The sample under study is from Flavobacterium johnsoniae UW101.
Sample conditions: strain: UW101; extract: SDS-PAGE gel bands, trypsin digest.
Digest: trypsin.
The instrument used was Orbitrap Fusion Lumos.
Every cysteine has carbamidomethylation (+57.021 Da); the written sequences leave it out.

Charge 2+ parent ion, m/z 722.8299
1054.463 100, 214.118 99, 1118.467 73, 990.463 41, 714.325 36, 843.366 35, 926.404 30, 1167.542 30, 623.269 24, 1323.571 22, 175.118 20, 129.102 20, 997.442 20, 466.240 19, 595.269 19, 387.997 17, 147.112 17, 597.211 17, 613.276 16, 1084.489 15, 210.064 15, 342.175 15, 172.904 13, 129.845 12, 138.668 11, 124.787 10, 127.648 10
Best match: GGVLGAM(ox)ETM(ox)YQR
Probability: 99%
Modifications: oxidation on M7 and oxidation on M10
Formula: C59H97N17O21S2
Theoretical neutral mass: 1443.6486 Da
Precursor mass error: -2.3 ppm
Matched intensity: 66%
Backbone bonds with an ion: 7 of 12
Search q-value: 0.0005
Protein match: Fused isobutyryl-CoA mutase (icmF, A5FHG1)
Protein positions: 1019-1031
Protein's organism: Flavobacterium johnsoniae
Order not shown by the fragments: G1-V3, G5-M7, Y11-Q12
Peak assignments: y1 (175.118) | b3 (214.118) | y3 (466.240) | y4-18 (595.269) | y4 (613.276) | y5 (714.325) | y6 (843.366) | y7-64 (926.404) | y8-64 (997.442) | y9-64 (1054.463) | y9 (1118.467) | y10-64 (1167.542)